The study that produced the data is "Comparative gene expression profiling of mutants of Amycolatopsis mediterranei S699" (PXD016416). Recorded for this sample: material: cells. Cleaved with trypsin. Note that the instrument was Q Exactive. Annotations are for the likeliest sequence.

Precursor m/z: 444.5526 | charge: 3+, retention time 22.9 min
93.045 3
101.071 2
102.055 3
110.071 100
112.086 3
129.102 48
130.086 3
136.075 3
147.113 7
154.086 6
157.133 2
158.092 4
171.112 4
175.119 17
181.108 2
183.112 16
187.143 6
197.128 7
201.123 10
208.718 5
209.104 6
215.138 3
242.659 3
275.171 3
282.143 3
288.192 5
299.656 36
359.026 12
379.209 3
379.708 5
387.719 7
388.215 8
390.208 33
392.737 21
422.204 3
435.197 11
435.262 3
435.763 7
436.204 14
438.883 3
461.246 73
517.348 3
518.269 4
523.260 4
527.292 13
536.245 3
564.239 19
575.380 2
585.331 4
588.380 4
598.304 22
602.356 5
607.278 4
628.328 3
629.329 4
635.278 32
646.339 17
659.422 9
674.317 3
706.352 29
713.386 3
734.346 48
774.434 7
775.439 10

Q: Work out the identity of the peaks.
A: 175.119 = y(1) +R | 390.208 = y(4) +GSA | 461.246 = y(5) +A | 598.304 = y(6) +H | 299.656 = y(6)²⁺ | 435.197 = b(3) +RYD | 564.239 = b(4) +E | 635.278 = b(5) +A | 734.346 = b(6) +V | 436.204 = b(7)²⁺ +H | 158.092 = y(1)-NH3 | 536.245 = a(4) | 607.278 = a(5) | 706.352 = a(6) | 171.112 = internal-AV | 181.108 = internal-HA-CO | 209.104 = internal-HA | 379.209 = internal-AVHA | 102.055 = imm(E) | 110.071 = imm(H) | 112.086 = imm(R-NH3) | 136.075 = imm(Y)

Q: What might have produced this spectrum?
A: RYDEAVHAGSAR (prob. 0.99)

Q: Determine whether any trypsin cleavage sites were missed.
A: Yes, 1: after R1.

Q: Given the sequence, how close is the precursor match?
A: A theoretical m/z of 444.5532 puts the error at -1.4 ppm.

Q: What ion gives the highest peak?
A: mz=110.071; ion=imm(H); description=the immonium ion of histidine

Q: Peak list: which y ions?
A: y1, y4, y5 and y6.